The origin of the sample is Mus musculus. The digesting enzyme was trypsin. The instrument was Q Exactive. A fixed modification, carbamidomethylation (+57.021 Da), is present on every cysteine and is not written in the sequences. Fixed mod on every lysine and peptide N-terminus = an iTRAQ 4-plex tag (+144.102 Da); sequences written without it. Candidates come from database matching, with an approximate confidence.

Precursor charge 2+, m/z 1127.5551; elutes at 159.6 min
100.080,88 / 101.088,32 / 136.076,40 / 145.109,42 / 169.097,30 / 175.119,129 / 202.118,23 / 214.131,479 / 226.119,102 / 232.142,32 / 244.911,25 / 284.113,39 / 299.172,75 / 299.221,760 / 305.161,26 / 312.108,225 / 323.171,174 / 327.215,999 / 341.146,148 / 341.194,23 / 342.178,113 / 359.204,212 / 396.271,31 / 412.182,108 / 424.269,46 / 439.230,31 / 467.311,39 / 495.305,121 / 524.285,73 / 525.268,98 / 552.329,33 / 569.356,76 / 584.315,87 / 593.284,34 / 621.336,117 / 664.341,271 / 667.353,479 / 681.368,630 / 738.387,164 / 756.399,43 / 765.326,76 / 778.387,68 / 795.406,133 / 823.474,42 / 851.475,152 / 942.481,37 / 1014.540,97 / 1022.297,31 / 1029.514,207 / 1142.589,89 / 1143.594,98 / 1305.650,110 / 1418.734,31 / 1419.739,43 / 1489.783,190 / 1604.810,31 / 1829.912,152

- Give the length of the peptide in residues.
  The peptide is 19 residues long.

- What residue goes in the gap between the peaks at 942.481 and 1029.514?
  The gap comes to 87.033. The residue that fits is serine (S), residue mass 87.032.

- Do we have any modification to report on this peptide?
  Yes. The peptide carries the following: phosphorylation on S1.

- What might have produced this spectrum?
  S[Phospho]LPAGDALYLSFNPPQPSR
Confidence in the match: 99%

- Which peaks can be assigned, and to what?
  327.22 b2-H3PO4; 681.37 y6; 667.35 b6-H3PO4; 664.34 y6-NH3; 312.11 b1; 359.20 y3; 1029.51 y9; 1489.78 y13; 323.17 int PPQ; 738.39 b7-H3PO4; 851.48 b8-H3PO4; 1829.91 y17; 341.15 int PAGD; 795.41 y7; 175.12 y1; 495.31 b4-H3PO4; 342.18 y3-NH3; 1305.65 y11; 412.18 int PAGDA; 226.12 int PQ; 525.27 int PAGDAL; 1143.59 y10 isotope; 1014.54 b9-H3PO4; 1142.59 y10; 584.32 y5; 765.33 b6; 778.39 y7-NH3; 424.27 b3-H3PO4; 1419.74 y12 isotope; 145.11 tag ion; 136.08 imm. Y; 284.11 a1; 942.48 y8; 593.28 b4; 552.33 b5-H3PO4; 1418.73 y12; 1604.81 y14; 169.10 int PA; 341.19 y3-H2O